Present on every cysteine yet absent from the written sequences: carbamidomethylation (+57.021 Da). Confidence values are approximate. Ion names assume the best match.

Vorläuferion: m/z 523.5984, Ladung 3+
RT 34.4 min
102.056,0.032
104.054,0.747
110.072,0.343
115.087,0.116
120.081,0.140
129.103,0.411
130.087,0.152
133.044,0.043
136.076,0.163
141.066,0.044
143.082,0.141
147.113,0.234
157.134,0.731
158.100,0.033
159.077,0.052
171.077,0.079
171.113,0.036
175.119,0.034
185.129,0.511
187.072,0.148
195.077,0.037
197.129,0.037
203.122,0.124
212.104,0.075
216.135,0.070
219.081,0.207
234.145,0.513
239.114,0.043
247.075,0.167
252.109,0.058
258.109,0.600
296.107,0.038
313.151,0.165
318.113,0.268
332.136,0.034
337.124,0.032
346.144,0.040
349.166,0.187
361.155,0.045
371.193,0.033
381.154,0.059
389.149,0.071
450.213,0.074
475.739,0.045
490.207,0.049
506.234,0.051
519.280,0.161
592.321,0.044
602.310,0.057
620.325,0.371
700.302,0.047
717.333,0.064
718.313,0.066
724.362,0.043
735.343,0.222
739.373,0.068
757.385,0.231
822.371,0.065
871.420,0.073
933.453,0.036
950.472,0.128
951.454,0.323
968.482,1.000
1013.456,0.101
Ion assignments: y1 +K at 147.113; y2 +S at 234.145; y5 +GID at 519.280; y6 +T at 620.325; y7 +H at 757.385; y8 +N at 871.420; y9 +P at 968.482; b2 +LA at 185.129; b4 +AD at 371.193; y1-H2O at 129.103; y1-NH3 at 130.087; y2-H2O at 216.135; y6-H2O at 602.310; y7-H2O at 739.373; y9-H2O at 950.472; y9-NH3 at 951.454; y9-H2O(2+) at 475.739; a2 at 157.134; int. AA-CO at 115.087; int. TG-H2O at 141.066; int. AA at 143.082; int. TG at 159.077; int. GI at 171.113; int. AD at 187.072; int. VP at 197.129; int. PN at 212.104; int. DM-CO at 219.081; int. HT at 239.114; int. DM at 247.075; int. NH at 252.109; int. AAD at 258.109; int. ADM at 318.113; int. DMV at 346.144; int. AADM at 389.149; int. PNHT at 450.213; immonium M at 104.054; immonium H at 110.072
Proposed sequence: LAADMVPNHTGIDSK (prob. 70%) or LAADMVPNHTGLDSK (prob. 25%)
I/L variants: identical fragment masses.

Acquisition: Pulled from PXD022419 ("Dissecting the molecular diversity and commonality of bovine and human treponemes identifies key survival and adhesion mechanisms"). The peptides result from digestion with trypsin. The instrument in this experiment was Q Exactive.